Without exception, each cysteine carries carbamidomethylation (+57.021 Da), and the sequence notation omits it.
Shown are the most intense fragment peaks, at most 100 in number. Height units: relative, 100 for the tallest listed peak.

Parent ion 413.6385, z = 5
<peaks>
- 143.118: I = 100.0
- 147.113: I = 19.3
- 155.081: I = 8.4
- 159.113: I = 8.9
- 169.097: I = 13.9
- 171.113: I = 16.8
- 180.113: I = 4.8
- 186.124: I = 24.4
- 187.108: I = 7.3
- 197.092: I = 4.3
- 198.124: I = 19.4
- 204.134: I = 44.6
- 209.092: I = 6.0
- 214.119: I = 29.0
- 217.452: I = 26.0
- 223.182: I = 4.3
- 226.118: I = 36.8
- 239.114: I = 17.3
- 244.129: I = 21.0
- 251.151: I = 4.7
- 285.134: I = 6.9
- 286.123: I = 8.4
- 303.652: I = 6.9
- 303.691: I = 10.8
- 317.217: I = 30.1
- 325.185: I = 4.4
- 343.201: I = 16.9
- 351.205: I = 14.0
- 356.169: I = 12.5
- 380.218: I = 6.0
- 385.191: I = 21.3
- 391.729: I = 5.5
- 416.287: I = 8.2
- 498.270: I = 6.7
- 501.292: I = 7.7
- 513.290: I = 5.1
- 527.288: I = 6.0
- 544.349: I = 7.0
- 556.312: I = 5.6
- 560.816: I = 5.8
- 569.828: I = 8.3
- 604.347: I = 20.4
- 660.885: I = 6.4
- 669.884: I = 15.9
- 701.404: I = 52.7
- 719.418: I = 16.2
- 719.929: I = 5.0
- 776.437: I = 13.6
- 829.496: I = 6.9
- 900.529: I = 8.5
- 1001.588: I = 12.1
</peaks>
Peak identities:
- 143.12: a2
- 147.11: y1
- 155.08: internal PG
- 159.11: y3(2+)
- 171.11: b2
- 186.12: y2-H2O
- 187.11: y2-NH3
- 198.12: b4-H2O(2+)
- 204.13: y2
- 214.12: internal VN
- 239.11: internal HT
- 251.15: internal LH
- 286.12: internal PGM
- 317.22: y3
- 351.21: y7(2+)
- 380.22: y11(3+)
- 385.19: internal PGMV
- 416.29: y4
- 501.29: y10(2+)
- 560.82: y11-H2O(2+)
- 569.83: y11(2+)
- 604.35: y6
- 660.89: y13-H2O(2+)
- 669.88: y13(2+)
- 701.40: y7
- 719.42: y14(2+)
- 776.44: y15(2+)
- 829.50: y8
- 900.53: y9
- 1001.59: y10
Leading candidate: AVNKVNVSLHTAKPGMVIGK isolated at M+1 (highly likely, 90%)
Mods: none | Molecular formula: C91H159N27O25S | Explained intensity: 72% | Order not fixed by the main ion series: A1-V2, N3-V5, S8-L9, G15-M16

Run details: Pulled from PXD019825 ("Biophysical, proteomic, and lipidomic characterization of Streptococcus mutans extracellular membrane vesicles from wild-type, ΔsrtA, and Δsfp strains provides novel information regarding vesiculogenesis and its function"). The sample derives from Streptococcus mutans serotype C. Conditions of this sample: material: cytoplasmic membrane; medium: Terleckyj defined medium; genotype: wild type. The proteins underwent trypsin digestion. Analysis was carried out on Q Exactive HF.